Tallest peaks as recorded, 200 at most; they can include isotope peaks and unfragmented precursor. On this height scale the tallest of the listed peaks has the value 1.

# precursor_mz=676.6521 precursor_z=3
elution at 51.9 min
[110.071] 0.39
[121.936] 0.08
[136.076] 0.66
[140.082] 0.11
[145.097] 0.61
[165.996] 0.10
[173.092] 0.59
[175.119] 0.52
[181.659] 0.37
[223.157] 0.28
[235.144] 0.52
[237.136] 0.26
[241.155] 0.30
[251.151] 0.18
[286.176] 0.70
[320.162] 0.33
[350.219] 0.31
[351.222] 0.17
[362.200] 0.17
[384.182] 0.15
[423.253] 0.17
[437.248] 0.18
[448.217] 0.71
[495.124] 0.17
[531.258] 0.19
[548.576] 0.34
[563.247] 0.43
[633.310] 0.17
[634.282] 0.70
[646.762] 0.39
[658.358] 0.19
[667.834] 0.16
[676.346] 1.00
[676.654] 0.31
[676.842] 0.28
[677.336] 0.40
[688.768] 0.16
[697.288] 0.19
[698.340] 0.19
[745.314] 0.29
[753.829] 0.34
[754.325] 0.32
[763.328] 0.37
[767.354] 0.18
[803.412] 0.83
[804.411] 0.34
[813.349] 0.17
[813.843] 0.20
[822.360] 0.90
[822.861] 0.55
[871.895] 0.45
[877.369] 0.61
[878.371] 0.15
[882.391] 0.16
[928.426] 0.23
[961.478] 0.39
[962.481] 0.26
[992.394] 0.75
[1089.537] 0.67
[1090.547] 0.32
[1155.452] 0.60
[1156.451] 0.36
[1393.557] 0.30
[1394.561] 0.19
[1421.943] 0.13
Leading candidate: TALVHITHYDNEADSADR
Probability: 99%
PTMs: none | Error: +0.0 ppm | Share of listed intensity explained: 63% | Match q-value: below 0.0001 | From protein: Uncharacterized ABC transporter ATP-binding protein Rv2326c (Rv2326c, P9WQI7) | Residues whose order the peaks leave open: T1-A2, S15-D17
Marked peaks:
| m/z | ion |
|---|---|
| 110.071 | imm(H) |
| 136.076 | imm(Y) |
| 145.097 | a2 |
| 173.092 | b2 |
| 175.119 | y1 |
| 223.157 | int HI-CO |
| 237.136 | int VH |
| 251.151 | int HI |
| 286.176 | b3 |
| 350.219 | int LVH |
| 351.222 | int LVH iso1 |
| 437.248 | b8++ |
| 448.217 | y4 |
| 563.247 | y5 |
| 633.310 | b11++ |
| 634.282 | y6 |
| 646.762 | y11++ |
| 676.654 | precursor+++ |
| 688.768 | y12-NH3++ |
| 697.288 | y12++ |
| 745.314 | y7-H2O |
| 753.829 | y13++ |
| 754.325 | y13++ iso1 |
| 763.328 | y7 |
| 813.349 | y14-H2O++ |
| 813.843 | y14-NH3++ |
| 822.360 | y14++ |
| 822.861 | y14++ iso1 |
| 871.895 | y15++ |
| 877.369 | y8 |
| 878.371 | y8 iso1 |
| 928.426 | y16++ |
| 992.394 | y9 |
| 1155.452 | y10 |
| 1156.451 | y10 iso1 |
| 1393.557 | y12 |
| 1394.561 | y12 iso1 |

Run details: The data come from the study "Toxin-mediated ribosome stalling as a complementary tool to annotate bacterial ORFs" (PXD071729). Sample from Mycobacterium tuberculosis H37Rv. Proteolytic enzyme: trypsin. The instrument used was Orbitrap Eclipse.